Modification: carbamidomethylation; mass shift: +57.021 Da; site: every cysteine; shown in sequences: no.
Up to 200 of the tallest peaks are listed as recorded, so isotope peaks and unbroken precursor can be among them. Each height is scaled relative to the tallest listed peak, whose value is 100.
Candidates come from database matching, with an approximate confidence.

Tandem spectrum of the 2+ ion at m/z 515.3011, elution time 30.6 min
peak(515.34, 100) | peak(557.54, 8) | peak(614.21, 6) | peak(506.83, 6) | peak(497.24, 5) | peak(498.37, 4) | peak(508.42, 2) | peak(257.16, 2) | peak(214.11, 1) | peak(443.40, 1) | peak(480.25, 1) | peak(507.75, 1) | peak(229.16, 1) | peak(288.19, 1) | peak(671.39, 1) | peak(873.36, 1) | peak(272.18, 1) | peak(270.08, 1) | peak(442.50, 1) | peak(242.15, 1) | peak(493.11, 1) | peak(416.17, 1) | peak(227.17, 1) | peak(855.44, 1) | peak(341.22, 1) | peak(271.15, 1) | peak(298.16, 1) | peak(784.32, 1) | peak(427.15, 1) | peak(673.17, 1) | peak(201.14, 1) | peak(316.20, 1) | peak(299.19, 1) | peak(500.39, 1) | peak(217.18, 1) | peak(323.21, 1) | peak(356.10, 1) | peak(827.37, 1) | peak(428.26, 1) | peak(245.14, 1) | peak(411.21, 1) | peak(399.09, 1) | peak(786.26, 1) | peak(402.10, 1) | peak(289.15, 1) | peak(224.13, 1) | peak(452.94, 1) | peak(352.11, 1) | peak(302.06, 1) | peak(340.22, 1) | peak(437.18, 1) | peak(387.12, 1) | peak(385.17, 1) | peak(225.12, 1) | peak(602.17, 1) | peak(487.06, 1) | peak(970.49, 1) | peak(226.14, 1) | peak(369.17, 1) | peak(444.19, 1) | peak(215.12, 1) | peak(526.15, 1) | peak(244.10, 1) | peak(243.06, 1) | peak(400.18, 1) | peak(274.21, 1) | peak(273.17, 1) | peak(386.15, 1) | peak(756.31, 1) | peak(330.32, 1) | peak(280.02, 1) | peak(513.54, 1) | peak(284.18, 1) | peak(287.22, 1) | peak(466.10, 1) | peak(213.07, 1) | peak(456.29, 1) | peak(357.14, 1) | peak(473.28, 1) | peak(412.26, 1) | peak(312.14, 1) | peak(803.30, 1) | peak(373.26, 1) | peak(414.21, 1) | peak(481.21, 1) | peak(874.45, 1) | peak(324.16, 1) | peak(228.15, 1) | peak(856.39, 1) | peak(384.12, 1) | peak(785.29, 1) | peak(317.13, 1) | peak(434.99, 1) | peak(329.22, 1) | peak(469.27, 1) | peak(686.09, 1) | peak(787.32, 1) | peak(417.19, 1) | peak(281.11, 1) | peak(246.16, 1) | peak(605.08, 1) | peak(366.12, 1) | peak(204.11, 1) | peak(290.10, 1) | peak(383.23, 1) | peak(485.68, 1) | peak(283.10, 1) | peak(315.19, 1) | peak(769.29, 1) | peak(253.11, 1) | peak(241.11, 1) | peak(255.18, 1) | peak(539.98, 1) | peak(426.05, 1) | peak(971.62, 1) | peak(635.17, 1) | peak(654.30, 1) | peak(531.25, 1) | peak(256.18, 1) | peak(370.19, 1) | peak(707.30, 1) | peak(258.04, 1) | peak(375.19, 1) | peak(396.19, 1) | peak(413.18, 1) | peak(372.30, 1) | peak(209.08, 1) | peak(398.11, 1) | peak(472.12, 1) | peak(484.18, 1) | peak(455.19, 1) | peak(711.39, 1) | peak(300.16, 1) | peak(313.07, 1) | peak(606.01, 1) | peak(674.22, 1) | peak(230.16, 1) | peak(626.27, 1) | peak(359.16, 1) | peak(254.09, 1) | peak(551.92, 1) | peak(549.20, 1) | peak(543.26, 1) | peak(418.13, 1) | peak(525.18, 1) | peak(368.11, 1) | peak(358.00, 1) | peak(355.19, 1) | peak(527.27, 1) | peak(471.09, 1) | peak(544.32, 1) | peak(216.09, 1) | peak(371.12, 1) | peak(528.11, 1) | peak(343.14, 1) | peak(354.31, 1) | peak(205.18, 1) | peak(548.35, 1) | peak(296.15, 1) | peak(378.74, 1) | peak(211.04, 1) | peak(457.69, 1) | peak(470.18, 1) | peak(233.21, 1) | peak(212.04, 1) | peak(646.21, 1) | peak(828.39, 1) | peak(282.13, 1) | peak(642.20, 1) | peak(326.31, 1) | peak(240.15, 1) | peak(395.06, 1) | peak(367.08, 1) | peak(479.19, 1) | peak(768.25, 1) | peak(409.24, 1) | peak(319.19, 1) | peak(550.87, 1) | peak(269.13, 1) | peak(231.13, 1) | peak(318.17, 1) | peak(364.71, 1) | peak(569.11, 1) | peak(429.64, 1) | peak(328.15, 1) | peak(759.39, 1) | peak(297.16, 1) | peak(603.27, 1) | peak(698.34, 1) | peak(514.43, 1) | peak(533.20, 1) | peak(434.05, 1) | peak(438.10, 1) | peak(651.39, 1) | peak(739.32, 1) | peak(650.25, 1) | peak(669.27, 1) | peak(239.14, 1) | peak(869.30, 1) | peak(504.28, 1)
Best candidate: RSIAWGIAR (99%)
Chemical formula: C46H76N16O11
Calculated mass: 1028.5879 Da
Precursor error: -0.3 ppm
Bonds covered: 6 of 8
Species: Bacillus subtilis
Precursor neutral mass: 1028.588 Da
Order not shown by the fragments: I3-W5
Peak labels: 359.16: y3, 416.17: y4, 873.36: y8, 244.10: b2, 614.21: b5, 671.39: b6, 784.32: b7, 855.44: b8, 229.16: y2-NH3, 227.17: b2-NH3, 417.19: y4 iso1, 785.29: b7 iso1, 856.39: b8 iso1, 874.45: y8 iso1

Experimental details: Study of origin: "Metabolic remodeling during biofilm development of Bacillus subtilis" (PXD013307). The biological source of the sample is Bacillus subtilis subsp. subtilis NCIB 3610 = ATCC 6051 = DSM 10. Sample details: strain: NCIB 3610; material: pellicle biofilm cells; time: 28 h. Proteolysis: trypsin. Fragmentation was carried out by HCD. The fragment scans are low resolution (about ±0.5 m/z).